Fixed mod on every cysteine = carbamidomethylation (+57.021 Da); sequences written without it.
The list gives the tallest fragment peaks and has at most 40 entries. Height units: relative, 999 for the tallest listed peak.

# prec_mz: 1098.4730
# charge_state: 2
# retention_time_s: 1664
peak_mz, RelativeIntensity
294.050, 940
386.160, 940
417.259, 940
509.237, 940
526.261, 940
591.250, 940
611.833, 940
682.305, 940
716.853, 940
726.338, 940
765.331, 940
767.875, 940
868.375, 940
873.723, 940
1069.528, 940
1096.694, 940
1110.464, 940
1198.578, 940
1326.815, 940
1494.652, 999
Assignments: y4-NH3 = 509.237, y4 = 526.261, y12++ = 716.853, y6 = 726.338, y15++ = 868.375, y9 = 1069.528, y10 = 1198.578
Putative peptide: (-17.03)-QMAFDMGYAESQKAEQEHI - strong
Precursor mass error: +0.7 ppm
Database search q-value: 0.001
Precursor neutral mass: 2194.931 Da

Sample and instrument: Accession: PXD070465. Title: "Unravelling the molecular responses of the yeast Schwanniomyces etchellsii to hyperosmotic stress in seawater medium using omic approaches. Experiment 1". Recorded for this sample: organism: Schwanniomyces etchellsii; strain: CECT 11406; material: yeast cells. Protease used: trypsin. Instrument for these spectra: TripleTOF 6600+.